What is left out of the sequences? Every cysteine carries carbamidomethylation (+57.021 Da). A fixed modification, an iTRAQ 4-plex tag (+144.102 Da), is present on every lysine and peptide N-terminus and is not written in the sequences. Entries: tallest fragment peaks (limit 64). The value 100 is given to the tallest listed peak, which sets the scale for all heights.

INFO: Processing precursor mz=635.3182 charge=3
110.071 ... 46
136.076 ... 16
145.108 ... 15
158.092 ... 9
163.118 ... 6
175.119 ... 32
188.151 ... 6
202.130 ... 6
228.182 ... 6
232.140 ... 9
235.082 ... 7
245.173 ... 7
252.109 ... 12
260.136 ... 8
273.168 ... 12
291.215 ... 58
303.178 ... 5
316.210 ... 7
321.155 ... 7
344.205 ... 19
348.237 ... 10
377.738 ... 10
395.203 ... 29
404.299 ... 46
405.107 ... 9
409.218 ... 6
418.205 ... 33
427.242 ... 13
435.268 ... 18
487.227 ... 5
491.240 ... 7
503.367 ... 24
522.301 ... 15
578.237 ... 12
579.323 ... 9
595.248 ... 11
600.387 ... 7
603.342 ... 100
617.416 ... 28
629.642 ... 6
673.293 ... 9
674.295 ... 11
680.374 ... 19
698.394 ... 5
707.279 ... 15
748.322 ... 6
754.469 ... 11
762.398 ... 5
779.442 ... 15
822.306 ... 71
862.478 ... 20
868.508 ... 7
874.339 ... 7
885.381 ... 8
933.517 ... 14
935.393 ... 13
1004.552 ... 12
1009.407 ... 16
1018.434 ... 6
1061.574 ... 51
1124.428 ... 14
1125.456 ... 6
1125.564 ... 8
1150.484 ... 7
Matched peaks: 291.215 -> y1 +K; 404.299 -> y2 +L; 503.367 -> y3 +V; 617.416 -> y4 +N; 754.469 -> y5 +H; 377.738 -> y5(2+); 868.508 -> y6 +N; 232.140 -> b1 +S; 303.178 -> b2 +A; 418.205 -> b3 +D; 578.237 -> b4 +C; 707.279 -> b5 +E; 822.306 -> b6 +D; 935.393 -> b7 +I; 1150.484 -> b9 +TN; 600.387 -> y4-NH3; 1018.434 -> b8-H2O; 629.642 -> precursor-NH3(3+); 405.107 -> DCE internal; 110.071 -> immonium H; 145.108 -> intact tag
Putative IDs:
1) SADCEDITNHNVLK (confidence 99%)
Modifications: only the fixed ones
Formula: C73[13C]6H130N22[15N]2O28S
Mass error: -1.1 ppm
Share of listed intensity explained: 42%
Bond coverage: 13 of 13
From protein: Zona pellucida-binding protein 2 (Zpbp2, Q6X786)
Species: Mus musculus

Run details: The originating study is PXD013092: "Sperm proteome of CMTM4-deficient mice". Organism(s): Mus musculus. Sample details: material: sperm; itraq mix: Cmtm4 knockout and wild type. The digestion used trypsin. The instrument used was Q Exactive.